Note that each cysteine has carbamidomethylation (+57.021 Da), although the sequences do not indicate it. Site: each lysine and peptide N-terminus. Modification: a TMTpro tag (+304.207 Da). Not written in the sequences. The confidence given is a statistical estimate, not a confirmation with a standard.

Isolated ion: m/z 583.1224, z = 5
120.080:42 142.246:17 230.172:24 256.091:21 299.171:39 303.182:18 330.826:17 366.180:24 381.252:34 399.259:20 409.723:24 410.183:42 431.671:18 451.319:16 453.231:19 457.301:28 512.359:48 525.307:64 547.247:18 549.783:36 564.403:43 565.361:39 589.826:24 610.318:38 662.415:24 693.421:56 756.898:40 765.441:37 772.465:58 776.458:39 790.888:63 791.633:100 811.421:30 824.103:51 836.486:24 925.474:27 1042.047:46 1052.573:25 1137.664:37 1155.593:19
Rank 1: GLAFIQDPDGYWIEILNPNK (90%)
Modified residues: only the fixed ones | Calculated monoisotopic mass: 2910.5777 Da | Error: -0.7 ppm | Intensity explained: 16% | Cleavages seen: 5 of 19 | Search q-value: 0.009 | Source protein: Lactoylglutathione lyase (GLO1, Q04760) | Position in protein: 160-179 | Taxon: Homo sapiens | Measured neutral mass: 2910.576 Da
Assigned peaks:
* 120.080 = immonium F
* 451.319 = y1
* 565.361 = y2
* 662.415 = y3
* 693.421 = b4
* 776.458 = y4

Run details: Sample organism: Homo sapiens. Experimental condition: run type: fraction series; material: spinal cord tissue; extract: high-pH reversed-phase peptide fraction; fraction: 28. Peptides were produced with trypsin as the protease. Mass spectrometer Orbitrap Astral, fragmentation HCD.